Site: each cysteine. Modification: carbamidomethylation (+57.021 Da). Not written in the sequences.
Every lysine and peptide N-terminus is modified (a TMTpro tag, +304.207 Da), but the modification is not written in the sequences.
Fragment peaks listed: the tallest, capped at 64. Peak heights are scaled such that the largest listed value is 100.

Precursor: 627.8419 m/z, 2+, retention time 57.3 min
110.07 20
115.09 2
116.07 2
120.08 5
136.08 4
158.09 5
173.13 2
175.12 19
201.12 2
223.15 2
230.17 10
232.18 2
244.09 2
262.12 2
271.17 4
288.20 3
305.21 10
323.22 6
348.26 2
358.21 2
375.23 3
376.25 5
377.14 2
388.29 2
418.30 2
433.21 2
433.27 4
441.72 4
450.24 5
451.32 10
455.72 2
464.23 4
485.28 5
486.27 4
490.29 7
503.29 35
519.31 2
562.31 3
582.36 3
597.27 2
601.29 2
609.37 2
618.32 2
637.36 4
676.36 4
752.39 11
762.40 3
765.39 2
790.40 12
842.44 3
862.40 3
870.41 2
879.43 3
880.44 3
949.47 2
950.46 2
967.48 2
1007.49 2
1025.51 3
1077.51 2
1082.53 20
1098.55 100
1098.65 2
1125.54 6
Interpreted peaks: 175.12 is y1 +R, 288.20 is y2 +L, 375.23 is y3 +S, 503.29 is y4 +Q, 618.32 is y5 +D, 765.39 is y6 +F, 879.43 is y7 +N, 376.25 is b1 +A, 490.29 is b2 +N, 637.36 is b3 +F, 752.39 is b4 +D, 880.44 is b5 +Q, 967.48 is b6 +S, 158.09 is y1-NH3, 271.17 is y2-NH3, 358.21 is y3-NH3, 485.28 is y4-H2O, 486.27 is y4-NH3, 601.29 is y5-NH3, 862.40 is y7-NH3, 949.47 is b6-H2O, 348.26 is a1, 609.37 is a3, 377.14 is internal-NFD, 120.08 is imm(F), 305.21 is intact tag, 950.46 is b6-H2O 13C
Best match: ANFDQSLR
Assignment confidence: very strong
Error: +0.3 ppm; Backbone bonds with an ion: 7 of 7; Protein match: Lipoyl synthase, mitochondrial (Lias, Q99M04); Position in protein: 252-259; Protein's organism: Mus musculus; Measured neutral mass: 1253.669 Da; Order not fixed by the main ion series: none

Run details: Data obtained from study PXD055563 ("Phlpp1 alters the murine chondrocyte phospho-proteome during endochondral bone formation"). In terms of species, the sample is from Mus musculus. The sample: material: chondrocytes; extract: total protein (unenriched); fraction: 12. Enzyme used for proteolysis: trypsin. Instrument: Orbitrap Fusion Lumos.